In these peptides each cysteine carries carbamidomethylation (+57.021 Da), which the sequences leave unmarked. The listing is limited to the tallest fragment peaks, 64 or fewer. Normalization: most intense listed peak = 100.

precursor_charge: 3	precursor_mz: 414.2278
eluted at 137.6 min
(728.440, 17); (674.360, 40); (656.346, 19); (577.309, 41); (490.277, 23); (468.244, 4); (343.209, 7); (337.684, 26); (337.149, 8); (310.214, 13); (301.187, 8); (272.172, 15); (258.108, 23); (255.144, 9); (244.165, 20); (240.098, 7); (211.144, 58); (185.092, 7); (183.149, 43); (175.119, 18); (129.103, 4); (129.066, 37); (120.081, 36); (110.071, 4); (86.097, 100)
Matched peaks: 175.119 is y(1) +R, 272.172 is y(2) +P, 343.209 is y(3) +A, 490.277 is y(4) +F, 577.309 is y(5) +S, 674.360 is y(6) +P, 337.684 is y(6)^2+, 258.108 is b(2) +EQ, 468.244 is b(4) +PL, 255.144 is y(2)-NH3, 656.346 is y(6)-H2O, 240.098 is b(2)-H2O, 337.149 is b(3)-H2O, 183.149 is internal PL-CO, 185.092 is internal PS, 211.144 is internal PL, 310.214 is internal PLV, 86.097 is Imm-L/I, 120.081 is Imm-F
Candidates:
1. EQPLVPSFAPR (0.99)
Theoretical neutral mass: 1239.6612 Da; Mass error: +0.3 ppm; Cleavages seen: 8 of 10; Protein: ATP-dependent RNA helicase DeaD (deaD, Q88LR1); Residues: 442-452; Measured neutral mass: 1239.662 Da

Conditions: The sample analysed here came from Pseudomonas putida KT2440. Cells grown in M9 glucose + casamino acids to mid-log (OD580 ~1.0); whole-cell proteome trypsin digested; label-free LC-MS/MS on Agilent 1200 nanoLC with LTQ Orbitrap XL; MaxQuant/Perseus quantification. Sample details: strain: PaW85 (KT2440 isogenic); material: whole cells; genotype: truA deletion; medium: M9 glucose + casamino acids; time: mid-log phase. Digested with trypsin. Source instrument: LTQ Orbitrap XL.